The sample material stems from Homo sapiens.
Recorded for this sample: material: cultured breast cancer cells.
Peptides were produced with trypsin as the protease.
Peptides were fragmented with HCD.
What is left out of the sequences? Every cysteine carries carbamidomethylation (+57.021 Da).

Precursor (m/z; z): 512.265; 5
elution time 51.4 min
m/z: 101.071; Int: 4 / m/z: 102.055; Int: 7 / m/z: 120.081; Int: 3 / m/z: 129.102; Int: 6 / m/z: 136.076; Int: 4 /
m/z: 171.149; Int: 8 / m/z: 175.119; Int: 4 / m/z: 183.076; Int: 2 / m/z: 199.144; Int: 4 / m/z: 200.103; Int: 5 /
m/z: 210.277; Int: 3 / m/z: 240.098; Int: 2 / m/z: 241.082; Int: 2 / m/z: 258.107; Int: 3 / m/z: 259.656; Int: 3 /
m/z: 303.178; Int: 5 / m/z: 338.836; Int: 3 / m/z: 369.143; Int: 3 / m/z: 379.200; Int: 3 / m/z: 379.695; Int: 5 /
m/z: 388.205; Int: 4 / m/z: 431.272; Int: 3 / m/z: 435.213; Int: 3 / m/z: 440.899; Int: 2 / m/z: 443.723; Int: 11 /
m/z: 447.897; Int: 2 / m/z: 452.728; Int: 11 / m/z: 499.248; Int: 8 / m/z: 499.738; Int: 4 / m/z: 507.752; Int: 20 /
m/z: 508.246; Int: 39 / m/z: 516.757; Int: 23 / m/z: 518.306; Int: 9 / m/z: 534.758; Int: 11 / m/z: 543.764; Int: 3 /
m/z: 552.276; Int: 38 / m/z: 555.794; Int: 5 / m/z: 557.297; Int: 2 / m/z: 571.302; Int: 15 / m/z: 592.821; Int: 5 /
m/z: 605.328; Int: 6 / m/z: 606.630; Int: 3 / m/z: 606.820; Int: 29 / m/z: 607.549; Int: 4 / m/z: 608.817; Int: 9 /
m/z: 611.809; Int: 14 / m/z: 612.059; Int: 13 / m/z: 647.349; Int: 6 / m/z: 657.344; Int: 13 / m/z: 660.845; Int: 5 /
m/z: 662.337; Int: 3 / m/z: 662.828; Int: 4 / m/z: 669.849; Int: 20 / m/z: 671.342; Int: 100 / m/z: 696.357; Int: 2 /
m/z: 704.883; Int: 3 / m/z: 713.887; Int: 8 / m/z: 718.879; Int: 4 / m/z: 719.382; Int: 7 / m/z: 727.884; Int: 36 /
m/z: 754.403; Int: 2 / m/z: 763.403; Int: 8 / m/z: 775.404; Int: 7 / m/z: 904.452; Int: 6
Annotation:
* 175.119 = y1
* 303.178 = y2
* 431.272 = y3
* 518.306 = y4
* 259.656 = y4^2
* 647.349 = y5
* 775.404 = y6
* 388.205 = y6^2
* 904.452 = y7
* 452.728 = y7^2
* 516.757 = y8^2
* 552.276 = y9^2
* 608.817 = y10^2
* 571.302 = b9^2
* 606.820 = b10^2
* 671.342 = b11^2
* 447.897 = b11^3
* 727.884 = b12^2
* 763.403 = b13^2
* 379.200 = y6-18^2
* 379.695 = y6-17^2
* 443.723 = y7-18^2
* 507.752 = y8-18^2
* 508.246 = y8-17^2
* 543.764 = y9-17^2
* 662.337 = b11-18^2
* 662.828 = b11-17^2
* 718.879 = b12-18^2
* 754.403 = b13-18^2
* 200.103 = internal AQ
* 240.098 = internal EQ-18
* 258.107 = internal EQ
* 101.071 = immonium Q
* 102.055 = immonium E
Peptide: LSREQERLEAELAQEQESKQR (0.99)
Mods: none
Formula: C104H177N35O40
Calculated monoisotopic mass: 2556.2892 Da
Matched intensity: 71%
Backbone bonds with an ion: 12 of 20
Protein match: Serine/threonine-protein kinase MRCK gamma (CDC42BPG, Q6DT37)
Location: 645-665
Observed mass: 2556.289 Da
Residues the ladder does not order: L1-E9